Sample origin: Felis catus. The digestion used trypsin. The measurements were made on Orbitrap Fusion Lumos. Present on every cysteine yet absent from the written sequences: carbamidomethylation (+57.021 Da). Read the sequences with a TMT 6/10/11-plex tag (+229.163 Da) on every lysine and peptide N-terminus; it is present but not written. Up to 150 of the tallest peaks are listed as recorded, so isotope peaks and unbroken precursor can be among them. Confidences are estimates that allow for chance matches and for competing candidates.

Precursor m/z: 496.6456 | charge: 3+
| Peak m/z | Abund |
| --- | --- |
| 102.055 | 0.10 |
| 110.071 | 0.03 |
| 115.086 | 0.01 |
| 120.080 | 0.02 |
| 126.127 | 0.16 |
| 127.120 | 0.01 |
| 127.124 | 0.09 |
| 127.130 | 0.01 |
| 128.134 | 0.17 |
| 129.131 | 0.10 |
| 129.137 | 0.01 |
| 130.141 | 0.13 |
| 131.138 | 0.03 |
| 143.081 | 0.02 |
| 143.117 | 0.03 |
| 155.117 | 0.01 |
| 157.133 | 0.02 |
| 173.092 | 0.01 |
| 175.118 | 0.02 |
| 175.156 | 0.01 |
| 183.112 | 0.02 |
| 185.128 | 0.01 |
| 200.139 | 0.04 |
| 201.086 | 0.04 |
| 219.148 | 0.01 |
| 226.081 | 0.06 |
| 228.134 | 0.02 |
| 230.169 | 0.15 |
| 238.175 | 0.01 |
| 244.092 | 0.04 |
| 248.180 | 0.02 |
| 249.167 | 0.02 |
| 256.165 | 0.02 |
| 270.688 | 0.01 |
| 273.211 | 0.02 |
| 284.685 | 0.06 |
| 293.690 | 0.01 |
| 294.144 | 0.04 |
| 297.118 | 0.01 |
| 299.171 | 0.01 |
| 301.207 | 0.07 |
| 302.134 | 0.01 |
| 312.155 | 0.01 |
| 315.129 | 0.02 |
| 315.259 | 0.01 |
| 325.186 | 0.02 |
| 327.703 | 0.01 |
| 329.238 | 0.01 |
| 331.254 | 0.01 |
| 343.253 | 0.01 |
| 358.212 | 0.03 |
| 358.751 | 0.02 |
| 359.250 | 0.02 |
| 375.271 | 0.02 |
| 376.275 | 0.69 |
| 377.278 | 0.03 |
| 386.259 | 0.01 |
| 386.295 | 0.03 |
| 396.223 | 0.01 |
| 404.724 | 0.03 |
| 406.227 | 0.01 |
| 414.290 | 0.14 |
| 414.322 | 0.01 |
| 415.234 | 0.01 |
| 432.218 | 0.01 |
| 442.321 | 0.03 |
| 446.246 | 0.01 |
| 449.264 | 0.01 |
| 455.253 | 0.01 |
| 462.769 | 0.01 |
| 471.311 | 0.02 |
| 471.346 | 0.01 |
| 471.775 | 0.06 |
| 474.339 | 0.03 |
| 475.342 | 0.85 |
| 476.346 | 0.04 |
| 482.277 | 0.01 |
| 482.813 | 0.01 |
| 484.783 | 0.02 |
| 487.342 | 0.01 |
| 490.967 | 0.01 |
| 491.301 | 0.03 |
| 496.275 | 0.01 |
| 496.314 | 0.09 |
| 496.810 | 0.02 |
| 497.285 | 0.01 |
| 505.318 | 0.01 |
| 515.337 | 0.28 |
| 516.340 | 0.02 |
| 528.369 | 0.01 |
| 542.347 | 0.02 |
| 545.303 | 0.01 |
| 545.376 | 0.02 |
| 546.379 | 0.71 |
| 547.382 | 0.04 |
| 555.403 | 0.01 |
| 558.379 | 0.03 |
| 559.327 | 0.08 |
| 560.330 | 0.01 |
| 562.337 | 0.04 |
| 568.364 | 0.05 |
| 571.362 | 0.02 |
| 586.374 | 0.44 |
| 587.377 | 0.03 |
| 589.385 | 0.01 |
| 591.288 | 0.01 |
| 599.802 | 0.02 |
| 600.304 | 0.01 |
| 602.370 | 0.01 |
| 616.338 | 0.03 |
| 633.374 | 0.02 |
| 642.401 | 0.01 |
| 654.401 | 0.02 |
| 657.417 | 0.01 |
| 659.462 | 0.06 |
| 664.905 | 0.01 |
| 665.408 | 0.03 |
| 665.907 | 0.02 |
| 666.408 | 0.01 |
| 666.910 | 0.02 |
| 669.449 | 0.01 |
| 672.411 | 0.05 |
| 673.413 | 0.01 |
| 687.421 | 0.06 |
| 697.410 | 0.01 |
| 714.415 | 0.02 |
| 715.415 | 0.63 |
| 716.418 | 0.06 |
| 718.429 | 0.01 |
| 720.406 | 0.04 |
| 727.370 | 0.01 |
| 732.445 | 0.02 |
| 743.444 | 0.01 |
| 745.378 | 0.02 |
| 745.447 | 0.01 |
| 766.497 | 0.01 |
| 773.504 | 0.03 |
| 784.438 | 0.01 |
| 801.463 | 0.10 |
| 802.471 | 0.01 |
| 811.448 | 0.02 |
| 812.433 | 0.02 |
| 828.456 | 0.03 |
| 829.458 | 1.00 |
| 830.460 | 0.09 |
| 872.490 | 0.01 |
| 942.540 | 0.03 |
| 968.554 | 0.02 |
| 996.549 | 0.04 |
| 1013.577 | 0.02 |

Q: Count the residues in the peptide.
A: It has 10 residues.

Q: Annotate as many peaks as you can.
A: 376.275 -> y1 | 475.342 -> y2 | 238.175 -> y2(2+) | 546.379 -> y3 | 659.462 -> y4 | 773.504 -> y5 | 301.207 -> b1 | 414.290 -> b2 | 515.337 -> b3 | 586.374 -> b4 | 715.415 -> b5 | 829.458 -> b6 | 942.540 -> b7 | 1013.577 -> b8 | 359.250 -> y1-NH3 | 528.369 -> y3-H2O | 568.364 -> b4-H2O | 697.410 -> b5-H2O | 811.448 -> b6-H2O | 812.433 -> b6-NH3 | 996.549 -> b8-NH3 | 273.211 -> a1 | 386.295 -> a2 | 487.342 -> a3 | 558.379 -> a4 | 687.421 -> a5 | 801.463 -> a6 | 490.967 -> precursor-NH3(3+) | 157.133 -> int(LA-CO) | 173.092 -> int(TA) | 185.128 -> int(LA) | 200.139 -> int(NL-CO) | 201.086 -> int(AE) | 226.081 -> int(EN-H2O) | 228.134 -> int(NL) | 244.092 -> int(EN) | 297.118 -> int(AEN-H2O) | 299.171 -> int(NLA) | 302.134 -> int(TAE) | 315.129 -> int(AEN) | 102.055 -> imm(E) | 230.169 -> tag ion | 126.127 -> reporter | 127.120 -> reporter | 127.124 -> reporter | 127.130 -> reporter | 128.134 -> reporter | 129.131 -> reporter | 129.137 -> reporter | 130.141 -> reporter | 131.138 -> reporter | 377.278 -> y1 M+1 | 476.346 -> y2 M+1 | 516.340 -> b3 M+1 | 547.382 -> y3 M+1 | 587.377 -> b4 M+1 | 716.418 -> b5 M+1 | 802.471 -> a6 M+1 | 830.460 -> b6 M+1

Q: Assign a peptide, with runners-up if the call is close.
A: AITAENLAVK
Assignment confidence: 0.99
Other contenders: nothing close

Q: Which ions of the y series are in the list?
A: y1, y2, y3, y4 and y5.

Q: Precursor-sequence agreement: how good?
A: With a calculated m/z of 496.6448, the error comes to +1.7 ppm.

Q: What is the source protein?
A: Acetyl-CoA acyltransferase 2 (ACAA2, A0ABI7Y556), residues 162 to 171.

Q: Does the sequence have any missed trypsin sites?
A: Missed sites: 0.